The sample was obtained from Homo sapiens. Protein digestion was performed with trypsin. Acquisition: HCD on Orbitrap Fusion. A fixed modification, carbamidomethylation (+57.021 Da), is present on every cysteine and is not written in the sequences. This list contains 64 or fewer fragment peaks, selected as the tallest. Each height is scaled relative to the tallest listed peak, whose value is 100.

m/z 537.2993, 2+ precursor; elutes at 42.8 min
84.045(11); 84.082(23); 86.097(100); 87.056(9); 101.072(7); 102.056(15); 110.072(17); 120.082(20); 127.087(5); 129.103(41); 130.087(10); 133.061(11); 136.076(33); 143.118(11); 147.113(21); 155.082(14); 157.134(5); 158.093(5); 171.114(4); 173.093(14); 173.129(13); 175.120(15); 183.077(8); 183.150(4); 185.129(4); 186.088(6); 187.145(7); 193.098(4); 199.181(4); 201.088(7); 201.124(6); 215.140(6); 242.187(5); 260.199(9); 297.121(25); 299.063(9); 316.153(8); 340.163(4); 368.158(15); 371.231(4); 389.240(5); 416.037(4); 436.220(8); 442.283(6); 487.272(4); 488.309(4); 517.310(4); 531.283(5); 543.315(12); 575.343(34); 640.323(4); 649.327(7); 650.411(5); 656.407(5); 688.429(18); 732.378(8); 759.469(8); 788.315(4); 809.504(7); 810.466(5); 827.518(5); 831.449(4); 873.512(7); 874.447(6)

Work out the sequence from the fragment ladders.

The uncharged mass of the precursor at m/z 537.2993 (2+) is 1072.584 Da.

y series, read from the C-terminus, beginning at water plus a proton (19.018):
y1 147.113: +128.095 = K
y2 260.199: +113.086 = L/I
y3 389.240: +129.041 = E
y4 488.309: +99.069 = V
y5 575.343: +87.034 = S
y6 688.429: +113.086 = L/I
y7 759.469: +71.040 = A
y8 873.512: +114.043 = N
Delta mass, final y ion to intact peptide (MH+): 200.08 = perhaps A + E (order unknown)

What the steps support is <200.08>NALSVELK; they leave the rest open. Any L could be I.

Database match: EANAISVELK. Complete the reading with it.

Gap 200.08 -> EA (200.080)
Total: 1072.576 Da calculated, 1072.584 Da from the precursor.

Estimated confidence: secure, 99%
Identified fragments: 147.11 = y1 +K | 260.20 = y2 +L | 389.24 = y3 +E | 488.31 = y4 +V | 575.34 = y5 +S | 688.43 = y6 +I | 759.47 = y7 +A | 873.51 = y8 +N | 201.09 = b2 +EA | 129.10 = y1-H2O | 130.09 = y1-NH3 | 242.19 = y2-H2O | 371.23 = y3-H2O | 183.08 = b2-H2O | 297.12 = b3-H2O | 368.16 = b4-H2O | 102.06 = a1 | 173.09 = a2 | 157.13 = internal AI-CO | 158.09 = internal AN-CO | 173.13 = internal IS-CO | 185.13 = internal AI | 186.09 = internal AN | 201.12 = internal IS | 316.15 = internal SVE | 84.05 = Imm-E-H2O | 84.08 = Imm-K-NH3 | 86.10 = Imm-L/I | 87.06 = Imm-N